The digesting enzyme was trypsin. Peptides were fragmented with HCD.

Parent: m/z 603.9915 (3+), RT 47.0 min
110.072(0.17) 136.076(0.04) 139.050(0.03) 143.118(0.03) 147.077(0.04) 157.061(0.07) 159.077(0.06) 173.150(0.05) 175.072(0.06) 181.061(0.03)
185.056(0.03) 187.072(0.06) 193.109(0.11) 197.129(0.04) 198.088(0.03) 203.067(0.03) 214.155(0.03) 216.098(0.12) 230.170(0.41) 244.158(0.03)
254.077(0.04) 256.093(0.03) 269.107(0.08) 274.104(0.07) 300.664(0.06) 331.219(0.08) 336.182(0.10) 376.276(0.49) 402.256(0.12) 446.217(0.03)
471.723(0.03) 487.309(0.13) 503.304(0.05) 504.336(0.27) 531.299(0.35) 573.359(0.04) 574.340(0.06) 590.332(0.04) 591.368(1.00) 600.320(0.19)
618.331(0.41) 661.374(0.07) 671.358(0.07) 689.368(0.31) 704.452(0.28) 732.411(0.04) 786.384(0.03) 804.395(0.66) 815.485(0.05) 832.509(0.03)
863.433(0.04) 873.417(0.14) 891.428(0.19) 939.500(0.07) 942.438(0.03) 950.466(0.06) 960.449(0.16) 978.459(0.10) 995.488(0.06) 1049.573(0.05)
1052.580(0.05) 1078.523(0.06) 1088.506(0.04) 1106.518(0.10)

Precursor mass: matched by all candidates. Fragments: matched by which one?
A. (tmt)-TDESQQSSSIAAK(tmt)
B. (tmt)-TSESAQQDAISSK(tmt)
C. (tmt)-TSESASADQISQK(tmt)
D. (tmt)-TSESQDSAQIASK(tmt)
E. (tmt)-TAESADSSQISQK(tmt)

E ((tmt)-TAESADSSQISQK(tmt)).

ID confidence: secure, 99%
Explained peaks:
y3	591.368
b6	804.395
y1	376.276
tag ion	230.170
b4	618.331
b3	531.299
b5	689.368
y4	704.452
y2	504.336
b7	891.428
b4-H2O	600.320
b8-H2O	960.449
b7-H2O	873.417
y2-NH3	487.309
b2	402.256
internal-SQ	216.098
b8	978.459
b9	1106.518
b1	331.219
a5	661.374
b5-H2O	671.358
internal-SAD	274.104
internal-SS-H2O	157.061
internal-SS	175.072
a9	1078.523
y3-NH3	574.340
a8	950.466
internal-SA	159.077
internal-AD	187.072
a3	503.304
y5-NH3	815.485
b9-H2O	1088.506
y3-H2O	573.359
a7	863.433
internal-SS-CO	147.077
a4	590.332
internal-DS	203.067
internal-DS-H2O	185.056
internal-SQ-H2O	198.088
b6-H2O	786.384
y2-NH3++	244.158
y5	832.509
internal-SAD-H2O	256.093